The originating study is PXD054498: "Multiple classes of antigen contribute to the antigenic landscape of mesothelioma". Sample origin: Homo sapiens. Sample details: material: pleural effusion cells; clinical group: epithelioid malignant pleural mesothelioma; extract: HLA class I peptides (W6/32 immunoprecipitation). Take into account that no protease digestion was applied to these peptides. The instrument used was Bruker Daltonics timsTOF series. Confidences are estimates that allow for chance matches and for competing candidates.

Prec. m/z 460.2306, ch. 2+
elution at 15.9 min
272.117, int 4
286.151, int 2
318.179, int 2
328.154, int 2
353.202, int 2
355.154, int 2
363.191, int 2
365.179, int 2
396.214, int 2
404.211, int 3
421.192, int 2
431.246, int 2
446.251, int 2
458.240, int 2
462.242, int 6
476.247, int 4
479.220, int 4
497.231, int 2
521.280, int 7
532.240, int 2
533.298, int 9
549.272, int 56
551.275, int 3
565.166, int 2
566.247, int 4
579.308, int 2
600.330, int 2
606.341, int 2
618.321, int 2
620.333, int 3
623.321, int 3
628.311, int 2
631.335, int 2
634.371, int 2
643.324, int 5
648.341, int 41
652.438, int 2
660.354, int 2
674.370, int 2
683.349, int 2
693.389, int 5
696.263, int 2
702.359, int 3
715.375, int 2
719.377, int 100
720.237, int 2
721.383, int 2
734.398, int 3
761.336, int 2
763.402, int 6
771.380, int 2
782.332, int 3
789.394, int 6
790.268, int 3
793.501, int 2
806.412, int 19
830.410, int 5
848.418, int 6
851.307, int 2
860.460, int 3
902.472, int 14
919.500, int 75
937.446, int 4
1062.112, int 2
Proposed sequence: AEAVSTRW
Confidence: firm, 99%
Modified residues: none | Elemental formula: C40H62N12O13 | Monoisotopic mass: 918.4559 Da | Matched intensity: 45% | Cleavages seen: 5 of 7 | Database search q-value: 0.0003 | Neutral mass: 918.447 Da
Identified fragments: 462.242 -> y3, 549.272 -> y4, 648.341 -> y5, 719.377 -> y6, 848.418 -> y7, 830.410 -> y7-H2O